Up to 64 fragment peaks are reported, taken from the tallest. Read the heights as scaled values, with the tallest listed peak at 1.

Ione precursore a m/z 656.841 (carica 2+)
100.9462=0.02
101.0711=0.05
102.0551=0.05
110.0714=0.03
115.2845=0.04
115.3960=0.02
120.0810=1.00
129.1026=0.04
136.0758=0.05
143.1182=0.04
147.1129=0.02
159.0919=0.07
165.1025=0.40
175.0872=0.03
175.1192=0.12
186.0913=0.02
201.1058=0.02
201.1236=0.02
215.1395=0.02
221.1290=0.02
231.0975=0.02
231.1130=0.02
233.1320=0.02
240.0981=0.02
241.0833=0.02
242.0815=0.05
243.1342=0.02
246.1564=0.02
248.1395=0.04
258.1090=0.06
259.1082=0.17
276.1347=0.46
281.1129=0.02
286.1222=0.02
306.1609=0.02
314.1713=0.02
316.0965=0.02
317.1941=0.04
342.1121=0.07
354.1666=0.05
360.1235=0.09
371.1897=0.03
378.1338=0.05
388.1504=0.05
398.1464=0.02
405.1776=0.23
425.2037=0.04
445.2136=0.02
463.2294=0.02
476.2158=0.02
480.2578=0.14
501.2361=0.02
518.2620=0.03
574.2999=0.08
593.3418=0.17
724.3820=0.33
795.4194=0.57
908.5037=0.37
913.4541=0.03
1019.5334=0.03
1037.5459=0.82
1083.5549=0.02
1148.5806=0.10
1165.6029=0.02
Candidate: FQELAMIYAAR 0.50; alternatively FQELAMLYAAR 0.50
Neutral mass: 1311.667 Da
Matched peaks, assuming the first: imm. Q = 101.0711, imm. E = 102.0551, imm. F = 120.0810, imm. Y = 136.0758, y1 = 175.1192, int EL-CO = 215.1395, int QE-H2O = 240.0981, int EL = 243.1342, y2 = 246.1564, a2 = 248.1395, int QE = 258.1090, b2-NH3 = 259.1082, b2 = 276.1347, int ELA = 314.1713, y3 = 317.1941, b3-NH3 = 388.1504, b3 = 405.1776, int ELAM = 445.2136, y4-NH3 = 463.2294, y4 = 480.2578, b4-NH3 = 501.2361, b4 = 518.2620, y10-H2O^2 = 574.2999, y5 = 593.3418, y6 = 724.3820, y7 = 795.4194, y8 = 908.5037, y9-H2O = 1019.5334, y9 = 1037.5459, y10-NH3 = 1148.5806, y10 = 1165.6029

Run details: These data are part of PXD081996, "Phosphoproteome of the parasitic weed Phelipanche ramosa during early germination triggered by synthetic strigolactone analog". Recorded for this sample: organism: Phelipanche ramosa; material: seeds. Cleavage enzyme: trypsin. Acquired on Orbitrap Exploris 240 with HCD.